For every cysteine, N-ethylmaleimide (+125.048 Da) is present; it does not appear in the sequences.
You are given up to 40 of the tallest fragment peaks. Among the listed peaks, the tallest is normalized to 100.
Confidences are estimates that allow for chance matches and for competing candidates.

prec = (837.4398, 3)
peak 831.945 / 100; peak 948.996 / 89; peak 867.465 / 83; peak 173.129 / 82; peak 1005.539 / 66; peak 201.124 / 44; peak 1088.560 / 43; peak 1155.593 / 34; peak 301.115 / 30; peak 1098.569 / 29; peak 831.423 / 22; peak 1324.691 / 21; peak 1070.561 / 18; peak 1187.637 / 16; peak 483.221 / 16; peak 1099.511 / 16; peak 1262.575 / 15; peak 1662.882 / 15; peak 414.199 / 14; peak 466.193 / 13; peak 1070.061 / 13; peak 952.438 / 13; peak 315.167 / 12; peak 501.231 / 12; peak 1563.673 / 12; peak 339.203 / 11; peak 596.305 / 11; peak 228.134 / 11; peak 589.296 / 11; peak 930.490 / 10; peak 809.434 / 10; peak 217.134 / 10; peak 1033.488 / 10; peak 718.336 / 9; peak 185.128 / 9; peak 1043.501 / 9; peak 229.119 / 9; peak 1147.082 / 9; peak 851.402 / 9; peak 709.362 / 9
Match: SINGELYAPLQHVSAVLENGAAEK, 99%
Modified residues: none
Mass error: +6.5 ppm
Bonds covered: 14 of 23
Protein match: LD13361p (Snx27, Q9W486)
Organism: Drosophila melanogaster
Residues the ladder does not order: S1-I2, P9-Q11, S14-A15, N19-K24
Marked peaks: 831.945 [y16^2]; 948.996 [y18^2]; 867.465 [y17^2]; 173.129 [a2]; 1005.539 [y19^2]; 201.124 [b2]; 1088.560 [y11]; 1155.593 [y22^2]; 301.115 [internal NGE]; 1098.569 [y21^2]; 831.423 [y8]; 1324.691 [y13]; 1070.561 [y20^2+i]; 1187.637 [y12]; 483.221 [b5-H2O]; 1662.882 [y16]; 414.199 [internal INGE]; 1070.061 [y20^2]; 315.167 [b3]; 501.231 [b5]; 339.203 [internal PLQ]; 596.305 [b6-H2O]; 228.134 [internal IN]; 589.296 [y6]; 930.490 [y9]; 718.336 [y7]; 1147.082 [y22-NH3^2]

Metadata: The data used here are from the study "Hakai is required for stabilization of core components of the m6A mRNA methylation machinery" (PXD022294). The sample was prepared from Drosophila melanogaster. Sample conditions: strain: S2R+; material: cells; silac mix: Hakai knockdown (heavy) vs lacZ control knockdown (light), forward. The protein sample was treated with trypsin for digestion. Spectra from Q Exactive Plus, fragmentation method HCD.